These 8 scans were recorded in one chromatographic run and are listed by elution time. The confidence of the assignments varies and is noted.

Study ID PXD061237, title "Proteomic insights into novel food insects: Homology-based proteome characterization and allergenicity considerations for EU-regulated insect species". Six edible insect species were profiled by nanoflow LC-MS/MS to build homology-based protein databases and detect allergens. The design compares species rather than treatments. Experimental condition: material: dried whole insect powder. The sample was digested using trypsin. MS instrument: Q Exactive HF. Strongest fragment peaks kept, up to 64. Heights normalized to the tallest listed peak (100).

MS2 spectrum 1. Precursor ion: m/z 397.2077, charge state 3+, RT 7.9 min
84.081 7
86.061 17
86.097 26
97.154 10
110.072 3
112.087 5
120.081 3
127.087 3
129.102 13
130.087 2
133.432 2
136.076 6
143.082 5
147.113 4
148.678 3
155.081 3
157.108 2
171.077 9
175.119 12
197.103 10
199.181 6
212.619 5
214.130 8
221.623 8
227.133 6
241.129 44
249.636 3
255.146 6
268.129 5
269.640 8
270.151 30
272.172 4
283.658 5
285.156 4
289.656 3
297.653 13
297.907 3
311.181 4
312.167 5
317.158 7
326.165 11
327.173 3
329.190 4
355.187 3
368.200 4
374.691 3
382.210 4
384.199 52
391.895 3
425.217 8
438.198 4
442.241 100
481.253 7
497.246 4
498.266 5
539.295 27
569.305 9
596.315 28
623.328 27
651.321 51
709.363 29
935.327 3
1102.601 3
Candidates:
* GRP(+15.99)GPP(+15.99)GPP(+15.99)GPR (confidence 0.70)
Annotated peaks: 175.12 (y(1) +R) | 272.17 (y(2) +P) | 329.19 (y(3) +G) | 442.24 (y(4) +P(+15.99)) | 221.62 (y(4)++) | 539.30 (y(5) +P) | 270.15 (y(5)++) | 596.32 (y(6) +G) | 709.36 (y(7) +P(+15.99)) | 355.19 (y(7)++) | 214.13 (b(2) +GR) | 327.17 (b(3) +P(+15.99)) | 384.20 (b(4) +G) | 481.25 (b(5) +P) | 241.13 (b(5)++) | 297.65 (b(6)++ +P(+15.99)) | 651.32 (b(7) +G) | 326.17 (b(7)++) | 374.69 (b(8)++ +P) | 157.11 (y(1)-H2O) | 255.15 (y(2)-NH3) | 311.18 (y(3)-H2O) | 312.17 (y(3)-NH3) | 425.22 (y(4)-NH3) | 197.10 (b(2)-NH3) | 317.16 (b(7)-H2O++) | 623.33 (a(7)) | 127.09 (internal GP-CO) | 143.08 (internal P(+15.99)G-CO) | 155.08 (internal GP) | 171.08 (internal P(+15.99)G) | 268.13 (internal P(+15.99)GP) | 438.20 (internal P(+15.99)GPP(+15.99)G) | 112.09 (imm R-NH3)

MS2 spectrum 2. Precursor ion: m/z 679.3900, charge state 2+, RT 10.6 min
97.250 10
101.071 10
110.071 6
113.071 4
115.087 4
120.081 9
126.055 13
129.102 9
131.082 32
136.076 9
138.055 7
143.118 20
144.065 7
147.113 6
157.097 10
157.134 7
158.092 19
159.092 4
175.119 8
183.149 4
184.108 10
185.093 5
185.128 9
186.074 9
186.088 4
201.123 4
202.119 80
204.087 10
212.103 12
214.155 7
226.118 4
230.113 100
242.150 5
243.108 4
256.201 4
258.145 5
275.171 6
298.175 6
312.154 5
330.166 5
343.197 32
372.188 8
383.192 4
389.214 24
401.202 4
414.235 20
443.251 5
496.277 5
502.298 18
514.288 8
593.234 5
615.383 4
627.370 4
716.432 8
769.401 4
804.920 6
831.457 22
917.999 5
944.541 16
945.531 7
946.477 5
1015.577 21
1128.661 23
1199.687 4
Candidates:
* (+57.02)-TALAIDTIINQK (confidence 0.70)
Annotated peaks: 147.11 (y(1) +K) | 275.17 (y(2) +Q) | 389.21 (y(3) +N) | 502.30 (y(4) +I) | 615.38 (y(5) +I) | 716.43 (y(6) +T) | 831.46 (y(7) +D) | 944.54 (y(8) +I) | 1015.58 (y(9) +A) | 1128.66 (y(10) +L) | 230.11 (b(2) +(+57.02)-TA) | 343.20 (b(3) +L) | 414.24 (b(4) +A) | 129.10 (y(1)-H2O) | 258.15 (y(2)-NH3) | 372.19 (y(3)-NH3) | 212.10 (b(2)-H2O) | 131.08 (a(1)) | 202.12 (a(2)) | 157.13 (internal AL-CO) | 185.13 (internal AL) | 243.11 (internal NQ) | 312.15 (internal IDT-H2O) | 330.17 (internal IDT) | 401.20 (internal AIDT) | 443.25 (internal IDTI) | 101.07 (imm Q)

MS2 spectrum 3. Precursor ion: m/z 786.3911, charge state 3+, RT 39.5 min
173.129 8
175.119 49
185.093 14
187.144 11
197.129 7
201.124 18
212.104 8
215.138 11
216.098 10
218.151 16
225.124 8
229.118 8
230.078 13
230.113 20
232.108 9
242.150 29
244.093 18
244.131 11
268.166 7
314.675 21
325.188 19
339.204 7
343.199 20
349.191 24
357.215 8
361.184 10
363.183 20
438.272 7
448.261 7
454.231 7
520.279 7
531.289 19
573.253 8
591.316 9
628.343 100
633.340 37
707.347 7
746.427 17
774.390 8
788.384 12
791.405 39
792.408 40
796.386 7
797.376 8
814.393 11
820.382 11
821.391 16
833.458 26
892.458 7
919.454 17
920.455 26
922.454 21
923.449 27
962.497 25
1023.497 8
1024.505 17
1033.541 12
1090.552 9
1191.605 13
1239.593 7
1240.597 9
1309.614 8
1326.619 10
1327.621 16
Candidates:
* KDLYANN(+0.98)VLSGGTTMYPGIADR (confidence 0.55)
* KDLYAN(+0.98)NVLSGGTTMYPGIADR (confidence 0.40)
Annotated peaks (top candidate): 175.12 (y(1) +R) | 361.18 (y(3) +AD) | 531.29 (y(5) +GI) | 628.34 (y(6) +P) | 314.68 (y(6)++) | 791.41 (y(7) +Y) | 922.45 (y(8) +M) | 1023.50 (y(9) +T) | 244.13 (b(2) +KD) | 357.22 (b(3) +L) | 520.28 (b(4) +Y) | 591.32 (b(5) +A) | 820.38 (b(7) +NN(+0.98)) | 919.45 (b(8) +V) | 339.20 (b(3)-H2O) | 216.10 (internal GGT) | 242.15 (internal GIA) | 268.17 (internal PGI) | 454.23 (internal PGIAD)

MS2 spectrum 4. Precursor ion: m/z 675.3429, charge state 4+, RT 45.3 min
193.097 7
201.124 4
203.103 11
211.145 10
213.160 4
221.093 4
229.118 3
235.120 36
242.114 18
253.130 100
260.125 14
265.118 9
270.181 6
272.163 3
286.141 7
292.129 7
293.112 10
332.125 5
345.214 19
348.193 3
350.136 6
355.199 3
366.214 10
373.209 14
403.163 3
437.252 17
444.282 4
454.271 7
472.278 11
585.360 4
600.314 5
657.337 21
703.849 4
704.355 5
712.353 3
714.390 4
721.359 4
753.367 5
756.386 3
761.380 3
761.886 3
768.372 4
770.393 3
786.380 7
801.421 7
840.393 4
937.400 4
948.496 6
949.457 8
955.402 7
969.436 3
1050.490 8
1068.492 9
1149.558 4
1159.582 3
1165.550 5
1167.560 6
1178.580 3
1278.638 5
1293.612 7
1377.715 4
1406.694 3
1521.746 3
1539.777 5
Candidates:
* TTGIVLDSGDGVSHTVPIYEGYALPH (confidence 0.99)
Molecular formula: C121H184N30O40
Theoretical neutral mass: 2697.3286 Da
Backbone bonds with an ion: 12 of 25
Order not fixed by the main ion series: D7-V16, P17-Y19, P25-H26
Annotated peaks: 253.13 (y(2) +PH) | 366.21 (y(3) +L) | 437.25 (y(4) +A) | 600.31 (y(5) +Y) | 657.34 (y(6) +G) | 786.38 (y(7) +E) | 1159.58 (y(10) +PIY) | 203.10 (b(2) +TT) | 260.13 (b(3) +G) | 373.21 (b(4) +I) | 472.28 (b(5) +V) | 585.36 (b(6) +L) | 1539.78 (b(16)) | 770.39 (b(16)++) | 235.12 (y(2)-H2O) | 768.37 (y(7)-H2O) | 242.11 (b(3)-H2O) | 355.20 (b(4)-H2O) | 454.27 (b(5)-H2O) | 1521.75 (b(16)-H2O) | 761.38 (b(16)-H2O++) | 345.21 (a(4)) | 444.28 (a(5)) | 193.10 (internal GY-CO) | 201.12 (internal TV) | 211.15 (internal PI) | 213.16 (internal IV) | 221.09 (internal GY) | 229.12 (internal LD) | 265.12 (internal YE-CO) | 270.18 (internal GIV) | 272.16 (internal TGI) | 292.13 (internal GYA) | 293.11 (internal YE) | 332.13 (internal YEG-H2O) | 348.19 (internal YAL) | 350.14 (internal YEG) | 761.89 (b(16)-H2O++ iso1)

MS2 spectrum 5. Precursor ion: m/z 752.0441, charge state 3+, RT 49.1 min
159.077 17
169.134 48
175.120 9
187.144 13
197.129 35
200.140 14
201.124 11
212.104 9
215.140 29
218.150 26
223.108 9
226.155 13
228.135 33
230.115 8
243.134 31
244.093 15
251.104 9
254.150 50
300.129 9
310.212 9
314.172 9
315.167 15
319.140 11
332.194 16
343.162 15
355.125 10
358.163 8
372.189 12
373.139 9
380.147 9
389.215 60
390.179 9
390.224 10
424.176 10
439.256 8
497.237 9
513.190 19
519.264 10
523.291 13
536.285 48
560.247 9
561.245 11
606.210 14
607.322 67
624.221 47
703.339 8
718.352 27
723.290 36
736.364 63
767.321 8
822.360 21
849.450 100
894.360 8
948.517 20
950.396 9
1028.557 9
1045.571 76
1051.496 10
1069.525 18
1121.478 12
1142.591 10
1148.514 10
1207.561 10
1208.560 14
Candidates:
* GTLEDQVVQTNPVLEAFGNAK plus an aluminium ion in place of three protons (+23.958 Da), site not determined (confidence 0.90)
Annotated peaks: 218.15 (y(2) +AK) | 332.19 (y(3) +N) | 389.22 (y(4) +G) | 536.29 (y(5) +F) | 607.32 (y(6) +A) | 736.36 (y(7) +E) | 849.45 (y(8) +L) | 948.52 (y(9) +V) | 1045.57 (y(10) +P) | 523.29 (y(10)++) | 159.08 (b(2) +GT) | 767.32 (b(7)) | 200.14 (y(2)-H2O) | 201.12 (y(2)-NH3) | 315.17 (y(3)-NH3) | 372.19 (y(4)-NH3) | 718.35 (y(7)-H2O) | 1142.59 (y(11)-NH3) | 254.15 (b(3)-H2O) | 169.13 (internal PV-CO) | 187.14 (internal TL-CO) | 197.13 (internal PV) | 212.10 (internal NP) | 215.14 (internal TL) | 228.14 (internal QV) | 230.12 (internal QT) | 243.13 (internal LE) | 310.21 (internal PVL) | 314.17 (internal LEA) | 319.14 (internal FGN) | 390.18 (internal AFGN) | 439.26 (internal PVLE)

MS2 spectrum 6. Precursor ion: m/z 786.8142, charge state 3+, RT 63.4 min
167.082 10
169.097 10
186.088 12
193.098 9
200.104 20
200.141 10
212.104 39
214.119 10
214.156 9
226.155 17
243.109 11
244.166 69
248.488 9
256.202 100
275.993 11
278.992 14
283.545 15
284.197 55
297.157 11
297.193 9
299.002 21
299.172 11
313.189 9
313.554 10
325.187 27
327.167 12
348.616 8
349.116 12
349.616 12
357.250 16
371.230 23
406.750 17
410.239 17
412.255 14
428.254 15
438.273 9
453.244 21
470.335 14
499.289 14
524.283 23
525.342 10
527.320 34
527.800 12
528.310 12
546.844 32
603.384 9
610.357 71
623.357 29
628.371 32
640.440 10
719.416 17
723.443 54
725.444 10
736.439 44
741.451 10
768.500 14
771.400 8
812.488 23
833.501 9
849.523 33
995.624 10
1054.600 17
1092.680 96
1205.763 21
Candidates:
* (+57.02)-LLSGVTIAQGGVLPNIQAVLLPK (confidence 0.75)
Annotated peaks: 244.17 (y(2) +PK) | 357.25 (y(3) +L) | 470.34 (y(4) +L) | 640.44 (y(6) +AV) | 768.50 (y(7) +Q) | 995.62 (y(9) +NI) | 1092.68 (y(10) +P) | 546.84 (y(10)++) | 1205.76 (y(11) +L) | 603.38 (y(11)++) | 284.20 (b(2) +(+57.02)-LL) | 371.23 (b(3) +S) | 428.25 (b(4) +G) | 527.32 (b(5) +V) | 628.37 (b(6) +T) | 741.45 (b(7) +I) | 812.49 (b(8) +A) | 1054.60 (b(11) +QGG) | 226.16 (y(2)-H2O) | 410.24 (b(4)-H2O) | 610.36 (b(6)-H2O) | 723.44 (b(7)-H2O) | 256.20 (a(2)) | 186.09 (internal QG) | 200.10 (internal AQ) | 212.10 (internal PN) | 214.12 (internal GGV) | 243.11 (internal QGG) | 299.17 (internal QAV) | 313.19 (internal IAQ) | 325.19 (internal LPN) | 412.26 (internal IQAV) | 438.27 (internal LPNI) | 453.24 (internal PNIQ) | 524.28 (internal PNIQA) | 623.36 (internal PNIQAV)

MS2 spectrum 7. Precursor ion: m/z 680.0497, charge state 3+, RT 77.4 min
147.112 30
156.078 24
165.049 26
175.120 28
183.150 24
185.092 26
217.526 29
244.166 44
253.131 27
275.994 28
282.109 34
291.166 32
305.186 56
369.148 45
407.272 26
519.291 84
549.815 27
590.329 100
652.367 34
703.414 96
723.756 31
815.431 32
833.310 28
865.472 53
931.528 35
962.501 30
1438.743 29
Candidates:
* DPSLPLLELQEVIASISGR as its M+1 isotope (confidence 0.90)
Molecular formula: C90H153N23O30
Theoretical neutral mass: 2036.1154 Da
Backbone bonds with an ion: 6 of 18
Order not fixed by the main ion series: D1-E8, L9-Q10, E11-V12, S15-G18
Annotated peaks: 175.12 (y(1) +R) | 519.29 (y(5)) | 590.33 (y(6) +A) | 703.41 (y(7) +I) | 931.53 (y(9) +EV) | 865.47 (b(8)) | 282.11 (b(3)-H2O) | 185.09 (a(2))

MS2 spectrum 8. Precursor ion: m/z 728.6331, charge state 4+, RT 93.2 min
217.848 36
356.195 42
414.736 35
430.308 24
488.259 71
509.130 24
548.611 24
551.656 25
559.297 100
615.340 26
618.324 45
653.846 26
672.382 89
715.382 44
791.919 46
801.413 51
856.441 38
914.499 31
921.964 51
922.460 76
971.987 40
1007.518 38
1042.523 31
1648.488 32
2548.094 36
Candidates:
* VGAGAPVYLAAVMEYLAAEVLELAGNAAR with a sodium ion in place of a proton (+21.982 Da) (unlocalised) (confidence 0.40)
Annotated peaks: 488.26 (y(5)) | 559.30 (y(6) +A) | 672.38 (y(7) +L) | 914.50 (y(9) +LE) | 618.32 (y(12)++ +AE(+21.98)V) | 653.85 (y(13)++ +A) | 791.92 (y(15)++ +YL) | 856.44 (y(16)++ +E) | 921.96 (y(17)++ +M) | 1042.52 (y(20)++ +AAV) | 356.20 (b(5)) | 715.38 (b(8) +PVY) | 922.46 (y(17)++ iso1)